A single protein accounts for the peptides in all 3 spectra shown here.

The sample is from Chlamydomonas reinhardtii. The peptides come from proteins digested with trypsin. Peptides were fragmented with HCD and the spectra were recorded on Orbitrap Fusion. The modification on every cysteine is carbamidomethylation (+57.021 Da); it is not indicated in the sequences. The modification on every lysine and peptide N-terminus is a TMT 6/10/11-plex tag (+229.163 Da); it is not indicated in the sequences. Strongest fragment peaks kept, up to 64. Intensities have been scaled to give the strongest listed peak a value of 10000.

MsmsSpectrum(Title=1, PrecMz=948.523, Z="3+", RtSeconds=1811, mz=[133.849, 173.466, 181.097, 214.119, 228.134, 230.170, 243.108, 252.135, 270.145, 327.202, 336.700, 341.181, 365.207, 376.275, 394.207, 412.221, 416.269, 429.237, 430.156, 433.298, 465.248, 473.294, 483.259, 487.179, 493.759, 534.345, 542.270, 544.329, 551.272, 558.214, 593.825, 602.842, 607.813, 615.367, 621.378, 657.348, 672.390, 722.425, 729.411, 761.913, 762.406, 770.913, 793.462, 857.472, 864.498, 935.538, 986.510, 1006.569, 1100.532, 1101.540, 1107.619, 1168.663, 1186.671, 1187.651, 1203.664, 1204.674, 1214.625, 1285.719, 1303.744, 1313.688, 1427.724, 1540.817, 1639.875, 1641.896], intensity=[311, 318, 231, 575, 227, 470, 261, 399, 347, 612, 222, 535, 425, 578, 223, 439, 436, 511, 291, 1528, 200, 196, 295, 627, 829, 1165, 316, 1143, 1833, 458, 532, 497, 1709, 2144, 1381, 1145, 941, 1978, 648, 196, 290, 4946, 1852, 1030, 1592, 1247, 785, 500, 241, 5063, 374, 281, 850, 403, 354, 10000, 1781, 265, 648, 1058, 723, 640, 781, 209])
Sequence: SVGAAGGQEDIVNLVPTAAAATSTGK
Confidence in the match: secure
Interpreted peaks:
m/z 214.12: internal VN
m/z 228.13: internal NL
m/z 230.17: tag ion
m/z 243.11: internal GGQ
m/z 252.14: internal PTA-H2O
m/z 270.15: internal PTA
m/z 327.20: internal IVN
m/z 341.18: internal PTAA
m/z 376.28: y1
m/z 412.22: internal PTAAA
m/z 416.27: b2
m/z 430.16: internal GQED
m/z 433.30: y2
m/z 473.29: b3
m/z 483.26: internal PTAAAA
m/z 534.35: y3
m/z 544.33: b4
m/z 602.84: y11^2
m/z 615.37: b5
m/z 621.38: y4
m/z 672.39: b6
m/z 722.43: y5
m/z 729.41: b7
m/z 793.46: y6
m/z 857.47: b8
m/z 864.50: y7
m/z 935.54: y8
m/z 986.51: b9
m/z 1006.57: y9
m/z 1101.54: b10
m/z 1107.62: y10
m/z 1186.67: y11-H2O
m/z 1187.65: y11-NH3
m/z 1204.67: y11
m/z 1214.63: b11
m/z 1303.74: y12
m/z 1313.69: b12
m/z 1427.72: b13
m/z 1540.82: b14
m/z 1639.88: b15

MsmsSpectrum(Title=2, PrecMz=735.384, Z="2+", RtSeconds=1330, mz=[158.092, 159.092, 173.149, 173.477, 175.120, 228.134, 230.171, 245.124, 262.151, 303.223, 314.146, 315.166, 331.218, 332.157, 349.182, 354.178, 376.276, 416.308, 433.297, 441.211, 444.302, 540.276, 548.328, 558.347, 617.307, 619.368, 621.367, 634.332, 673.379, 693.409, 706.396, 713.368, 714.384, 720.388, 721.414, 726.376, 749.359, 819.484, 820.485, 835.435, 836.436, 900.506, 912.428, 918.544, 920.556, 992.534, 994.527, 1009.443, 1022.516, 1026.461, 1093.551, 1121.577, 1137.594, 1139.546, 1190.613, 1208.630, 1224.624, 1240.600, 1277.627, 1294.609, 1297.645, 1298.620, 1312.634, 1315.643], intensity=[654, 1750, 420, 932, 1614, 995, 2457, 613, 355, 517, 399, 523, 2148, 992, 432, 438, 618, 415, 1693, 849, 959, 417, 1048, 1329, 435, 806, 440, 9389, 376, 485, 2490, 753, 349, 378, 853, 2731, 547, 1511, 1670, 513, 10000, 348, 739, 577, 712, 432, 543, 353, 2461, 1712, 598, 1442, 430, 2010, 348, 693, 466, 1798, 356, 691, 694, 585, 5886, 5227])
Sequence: TINYDWVSSR
Confidence in the match: secure
Interpreted peaks:
m/z 158.09: y1-NH3
m/z 159.09: imm(W)
m/z 175.12: y1
m/z 228.13: internal IN
m/z 230.17: tag ion
m/z 245.12: y2-NH3
m/z 262.15: y2
m/z 303.22: a1
m/z 331.22: b1
m/z 332.16: y3-NH3
m/z 349.18: y3
m/z 416.31: a2
m/z 444.30: b2
m/z 558.35: b3
m/z 617.31: y5-NH3
m/z 634.33: y5
m/z 693.41: a4
m/z 721.41: b4
m/z 726.38: prec-H2O^2
m/z 749.36: y6
m/z 836.44: b5
m/z 912.43: y7
m/z 994.53: a6
m/z 1009.44: y8-NH3
m/z 1022.52: b6
m/z 1026.46: y8
m/z 1121.58: b7
m/z 1139.55: y9
m/z 1190.61: b8-H2O
m/z 1208.63: b8
m/z 1277.63: b9-H2O

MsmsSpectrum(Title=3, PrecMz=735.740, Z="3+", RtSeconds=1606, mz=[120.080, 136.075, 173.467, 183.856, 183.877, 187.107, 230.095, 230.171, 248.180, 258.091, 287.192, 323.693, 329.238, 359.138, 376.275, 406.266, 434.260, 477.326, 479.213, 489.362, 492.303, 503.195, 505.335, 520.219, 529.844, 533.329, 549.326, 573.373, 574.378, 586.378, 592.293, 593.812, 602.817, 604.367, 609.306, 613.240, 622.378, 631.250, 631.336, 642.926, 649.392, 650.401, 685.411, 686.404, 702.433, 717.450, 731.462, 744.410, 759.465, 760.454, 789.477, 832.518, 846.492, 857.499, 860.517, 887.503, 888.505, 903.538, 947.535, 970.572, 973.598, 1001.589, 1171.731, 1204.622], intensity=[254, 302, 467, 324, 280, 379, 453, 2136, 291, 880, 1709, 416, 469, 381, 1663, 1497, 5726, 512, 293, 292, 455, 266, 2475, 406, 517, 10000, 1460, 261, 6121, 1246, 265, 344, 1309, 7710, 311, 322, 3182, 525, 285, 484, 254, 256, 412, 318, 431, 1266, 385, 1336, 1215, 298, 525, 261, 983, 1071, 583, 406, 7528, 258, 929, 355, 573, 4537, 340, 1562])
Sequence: VYGPIEIPCTGSQPTK
Confidence in the match: secure
Interpreted peaks:
m/z 136.08: imm(Y)
m/z 230.17: tag ion
m/z 329.24: b1
m/z 359.14: internal PCT
m/z 376.28: y1
m/z 477.33: y2
m/z 492.30: b2
m/z 503.20: internal PCTGS
m/z 549.33: b3
m/z 574.38: y3
m/z 593.81: y9-H2O^2
m/z 602.82: y9^2
m/z 631.25: internal PCTGSQ
m/z 685.41: y4-NH3
m/z 702.43: y4
m/z 731.46: a5
m/z 759.47: b5
m/z 789.48: y5
m/z 846.49: y6
m/z 888.51: b6
m/z 947.54: y7
m/z 973.60: a7
m/z 1001.59: b7
m/z 1204.62: y9

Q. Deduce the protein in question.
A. Peptidase M11 gametolysin domain-containing protein (CHLRE_06g278165v5, A0A2K3DP12).

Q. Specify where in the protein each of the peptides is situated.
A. SVGAAGGQEDIVNLVPTAAAATSTGK (200-225), TINYDWVSSR (262-271), VYGPIEIPCTGSQPTK (305-320).

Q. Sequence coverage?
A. Of the 735 residues in the protein, the peptides cover 52, or 7%.